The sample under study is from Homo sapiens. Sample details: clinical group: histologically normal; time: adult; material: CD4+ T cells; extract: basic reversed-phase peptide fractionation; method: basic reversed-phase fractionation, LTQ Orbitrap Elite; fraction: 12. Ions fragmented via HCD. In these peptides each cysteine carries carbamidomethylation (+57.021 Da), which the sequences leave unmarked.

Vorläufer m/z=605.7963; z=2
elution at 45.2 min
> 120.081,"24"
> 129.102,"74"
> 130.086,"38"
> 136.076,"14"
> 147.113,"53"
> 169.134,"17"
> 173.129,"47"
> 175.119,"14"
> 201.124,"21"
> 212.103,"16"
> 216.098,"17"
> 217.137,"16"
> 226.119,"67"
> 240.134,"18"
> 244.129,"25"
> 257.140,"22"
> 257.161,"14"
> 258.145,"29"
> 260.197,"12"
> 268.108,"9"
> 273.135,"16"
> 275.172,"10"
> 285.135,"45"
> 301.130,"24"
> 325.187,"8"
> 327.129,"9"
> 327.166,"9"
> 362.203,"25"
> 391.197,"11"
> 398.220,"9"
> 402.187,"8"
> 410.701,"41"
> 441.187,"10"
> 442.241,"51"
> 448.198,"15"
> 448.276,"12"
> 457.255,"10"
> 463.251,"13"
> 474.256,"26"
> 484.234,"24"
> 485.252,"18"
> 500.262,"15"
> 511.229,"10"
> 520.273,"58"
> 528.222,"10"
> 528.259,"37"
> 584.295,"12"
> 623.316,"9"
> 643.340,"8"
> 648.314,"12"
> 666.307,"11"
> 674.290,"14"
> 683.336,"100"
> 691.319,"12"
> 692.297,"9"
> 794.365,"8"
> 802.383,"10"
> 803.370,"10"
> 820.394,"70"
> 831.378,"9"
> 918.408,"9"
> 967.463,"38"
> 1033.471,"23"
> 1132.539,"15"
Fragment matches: y1 +K 147.113, y2 +Q 275.172, y3 +S 362.203, y4 +T 463.251, y5 +G 520.273, y6 +Y 683.336, y7 +H 820.394, y7++ 410.701, y8 +F 967.463, y8++ 484.234, b2 +[+43.0058]-SI 244.129, b3 +F 391.197, b4 +H 528.259, b5 +Y 691.319, y1-H2O 129.102, y1-NH3 130.086, y2-H2O 257.161, y2-NH3 258.145, y6-NH3 666.307, y7-H2O 802.383, y7-NH3 803.370, y7-NH3++ 402.187, b2-H2O 226.119, b7-H2O 831.378, b8-H2O 918.408, a4 500.262, int(SQ) 216.098, int(FH-CO) 257.140, int(HY-CO) 273.135, int(FH) 285.135, int(HY) 301.130, int(IFH) 398.220, int(FHY) 448.198, F immonium 120.081, Y immonium 136.076
Rank 1: [+43.0058]-SIFHYGTSQK (firm)
Modified residues: carbamylation on the N-terminus
Formula: C54H79N15O17
Share of listed intensity explained: 69%
Bond coverage: 8 of 9
Protein match: S-adenosylmethionine synthase isoform type-2 (MAT2A, P31153)
Organism: Homo sapiens
Order taken from the database: S1-I2